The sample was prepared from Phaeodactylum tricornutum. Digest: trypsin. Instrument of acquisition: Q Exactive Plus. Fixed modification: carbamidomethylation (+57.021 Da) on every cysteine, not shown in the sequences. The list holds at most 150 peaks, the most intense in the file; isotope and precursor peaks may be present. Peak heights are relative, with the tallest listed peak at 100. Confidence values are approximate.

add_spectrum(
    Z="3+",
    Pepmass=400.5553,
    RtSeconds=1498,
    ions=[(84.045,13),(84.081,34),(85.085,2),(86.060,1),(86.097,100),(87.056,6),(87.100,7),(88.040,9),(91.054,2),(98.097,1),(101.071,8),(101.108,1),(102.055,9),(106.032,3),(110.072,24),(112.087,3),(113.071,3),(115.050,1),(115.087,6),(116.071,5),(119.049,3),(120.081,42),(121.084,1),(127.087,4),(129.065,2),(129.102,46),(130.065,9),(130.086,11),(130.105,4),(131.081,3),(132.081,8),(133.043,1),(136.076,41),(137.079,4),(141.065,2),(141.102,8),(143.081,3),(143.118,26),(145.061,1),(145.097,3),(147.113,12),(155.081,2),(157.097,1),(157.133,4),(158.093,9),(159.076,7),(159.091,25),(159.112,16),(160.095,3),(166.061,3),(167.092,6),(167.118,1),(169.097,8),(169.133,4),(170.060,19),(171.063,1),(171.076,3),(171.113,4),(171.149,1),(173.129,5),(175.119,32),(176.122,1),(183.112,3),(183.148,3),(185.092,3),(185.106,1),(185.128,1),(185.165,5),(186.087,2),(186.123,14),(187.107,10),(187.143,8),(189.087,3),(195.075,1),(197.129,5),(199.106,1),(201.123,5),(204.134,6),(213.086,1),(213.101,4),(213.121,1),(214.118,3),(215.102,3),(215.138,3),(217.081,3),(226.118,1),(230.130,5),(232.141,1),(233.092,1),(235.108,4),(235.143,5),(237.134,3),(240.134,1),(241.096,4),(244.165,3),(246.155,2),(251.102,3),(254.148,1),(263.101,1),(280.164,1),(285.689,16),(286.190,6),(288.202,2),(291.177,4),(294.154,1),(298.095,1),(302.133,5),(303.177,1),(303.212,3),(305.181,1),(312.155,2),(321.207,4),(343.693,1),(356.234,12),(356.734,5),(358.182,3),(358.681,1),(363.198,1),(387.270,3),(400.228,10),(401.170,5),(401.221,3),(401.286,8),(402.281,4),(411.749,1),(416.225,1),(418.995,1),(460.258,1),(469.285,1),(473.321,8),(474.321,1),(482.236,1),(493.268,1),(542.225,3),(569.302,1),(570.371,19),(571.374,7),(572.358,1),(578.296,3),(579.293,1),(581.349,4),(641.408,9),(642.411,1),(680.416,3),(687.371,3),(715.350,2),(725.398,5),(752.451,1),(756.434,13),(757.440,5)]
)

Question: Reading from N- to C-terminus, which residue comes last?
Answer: Arginine (R).

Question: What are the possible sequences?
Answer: WASVDAPAVKR - confident

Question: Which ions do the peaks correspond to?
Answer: 175.119 y1, 303.212 y2, 402.281 y3, 473.321 y4, 570.371 y5, 285.689 y5 2+, 641.408 y6, 321.207 y6 2+, 756.434 y7, 158.093 y1-NH3, 230.130 a2, 84.081 imm K-NH3, 88.040 imm D, 101.108 imm K, 112.087 imm R-NH3, 159.091 imm W, 85.085 imm K-NH3 isotope, 160.095 imm W isotope, 176.122 y1 isotope, 286.190 y5 2+ isotope, 474.321 y4 isotope, 571.374 y5 isotope, 642.411 y6 isotope, 757.440 y7 isotope

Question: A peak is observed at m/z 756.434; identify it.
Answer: The signal at m/z 756.434 corresponds to y7, namely the last 7 residues (DAPAVKR), charge 1+.

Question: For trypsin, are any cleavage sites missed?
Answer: Count: 1. Location: after K10.

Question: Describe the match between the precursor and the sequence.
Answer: The error is -1.5 ppm, given a calculated m/z of 400.5559.

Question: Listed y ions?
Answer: y1, y2, y3, y4, y5, y6 and y7.